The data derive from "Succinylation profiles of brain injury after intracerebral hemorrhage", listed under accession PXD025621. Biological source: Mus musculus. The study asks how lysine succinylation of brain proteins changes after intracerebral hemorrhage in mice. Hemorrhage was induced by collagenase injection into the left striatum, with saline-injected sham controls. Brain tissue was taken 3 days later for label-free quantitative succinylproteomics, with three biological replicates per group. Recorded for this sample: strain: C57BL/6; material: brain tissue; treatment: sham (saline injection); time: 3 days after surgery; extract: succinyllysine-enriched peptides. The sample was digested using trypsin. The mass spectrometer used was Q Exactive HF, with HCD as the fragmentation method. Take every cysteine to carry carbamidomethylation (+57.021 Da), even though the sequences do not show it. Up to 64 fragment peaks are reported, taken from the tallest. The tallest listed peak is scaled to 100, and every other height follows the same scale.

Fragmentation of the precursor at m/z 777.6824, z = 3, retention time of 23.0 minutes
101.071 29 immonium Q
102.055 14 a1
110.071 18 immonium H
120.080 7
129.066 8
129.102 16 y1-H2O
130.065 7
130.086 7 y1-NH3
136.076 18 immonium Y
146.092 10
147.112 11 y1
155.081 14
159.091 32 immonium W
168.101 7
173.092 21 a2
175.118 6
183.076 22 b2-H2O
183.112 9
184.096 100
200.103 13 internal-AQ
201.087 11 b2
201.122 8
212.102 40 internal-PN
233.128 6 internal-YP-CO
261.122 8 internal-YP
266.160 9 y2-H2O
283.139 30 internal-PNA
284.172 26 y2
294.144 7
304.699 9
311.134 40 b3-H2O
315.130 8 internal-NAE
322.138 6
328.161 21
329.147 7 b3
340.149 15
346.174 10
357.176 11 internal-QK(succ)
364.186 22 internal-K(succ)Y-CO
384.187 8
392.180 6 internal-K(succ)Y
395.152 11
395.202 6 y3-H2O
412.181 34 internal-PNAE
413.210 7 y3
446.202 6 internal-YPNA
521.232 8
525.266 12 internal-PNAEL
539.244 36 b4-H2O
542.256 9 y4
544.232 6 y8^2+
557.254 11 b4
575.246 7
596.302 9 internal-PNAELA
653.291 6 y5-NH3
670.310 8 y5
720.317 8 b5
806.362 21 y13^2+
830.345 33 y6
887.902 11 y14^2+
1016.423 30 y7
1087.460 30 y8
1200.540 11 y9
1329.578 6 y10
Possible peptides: {"EAQK(succ)YPNAELAWCQEEHK": "firm, 99%"}
PTMs: succinylation on K4
Chemical formula: C101H147N27O35S
Precursor error: -0.9 ppm
Share of listed intensity explained: 72%
Backbone bonds with an ion: 14 of 17
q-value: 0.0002
Protein: 2-oxoglutarate dehydrogenase complex component E1 (Ogdh, Q60597)
Position in protein: 944-961
Taxon: Mus musculus